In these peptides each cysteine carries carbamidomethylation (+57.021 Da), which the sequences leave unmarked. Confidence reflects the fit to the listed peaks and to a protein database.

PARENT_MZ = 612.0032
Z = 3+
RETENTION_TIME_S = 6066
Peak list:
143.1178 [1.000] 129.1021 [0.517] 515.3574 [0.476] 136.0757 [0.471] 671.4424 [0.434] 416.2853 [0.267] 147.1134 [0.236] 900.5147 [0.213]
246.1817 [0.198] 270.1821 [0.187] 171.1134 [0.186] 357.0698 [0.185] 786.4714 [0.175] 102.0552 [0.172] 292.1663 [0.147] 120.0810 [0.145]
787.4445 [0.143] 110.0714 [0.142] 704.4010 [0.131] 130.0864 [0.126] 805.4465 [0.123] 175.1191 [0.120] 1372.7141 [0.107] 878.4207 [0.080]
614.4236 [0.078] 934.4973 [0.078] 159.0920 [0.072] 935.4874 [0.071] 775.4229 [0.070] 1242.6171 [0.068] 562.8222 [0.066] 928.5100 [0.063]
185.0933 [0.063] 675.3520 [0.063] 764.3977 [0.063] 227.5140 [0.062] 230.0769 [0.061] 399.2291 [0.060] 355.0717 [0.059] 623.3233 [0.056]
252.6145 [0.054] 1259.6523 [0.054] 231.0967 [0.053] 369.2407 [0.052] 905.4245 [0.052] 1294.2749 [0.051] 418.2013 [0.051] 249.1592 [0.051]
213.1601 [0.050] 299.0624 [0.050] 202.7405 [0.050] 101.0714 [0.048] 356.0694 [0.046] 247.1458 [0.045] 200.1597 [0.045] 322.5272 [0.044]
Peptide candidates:
1. GIYKLETENDGVVGLVK: near certain, 99%
Molecular formula: C82H136N20O27 | Monoisotopic mass: 1832.9884 Da | Share of listed intensity explained: 73% | Bonds covered: 13 of 16 | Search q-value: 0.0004 | Protein: Succinate dehydrogenase [ubiquinone] cytochrome b small subunit, mitochondrial (SDH4, P37298) | Observed mass: 1832.988 Da | Termini: one end was not made by the enzyme | Residues whose order the peaks leave open: G1-I2, Y3-K4, G14-L15
What each peak is:
imm. E: 102.0552
y1-H2O: 129.1021
y1-NH3: 130.0864
imm. Y: 136.0757
a2: 143.1178
y1: 147.1134
b2: 171.1134
LV internal: 213.1601
ND internal: 230.0769
ET internal: 231.0967
y2: 246.1817
VGL internal: 270.1821
YK internal: 292.1663
y4: 416.2853
y5: 515.3574
y6: 614.4236
y7: 671.4424
b6: 704.4010
y8: 786.4714
b7-H2O: 787.4445
b7: 805.4465
y9: 900.5147
b8: 934.4973
y12-NH3: 1242.6171
y12: 1259.6523
y13: 1372.7141

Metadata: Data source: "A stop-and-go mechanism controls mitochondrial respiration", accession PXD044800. Biological source: Saccharomyces cerevisiae. Sample details: material: mitochondria. Protease for the digest: trypsin. Measured on Orbitrap Exploris 480.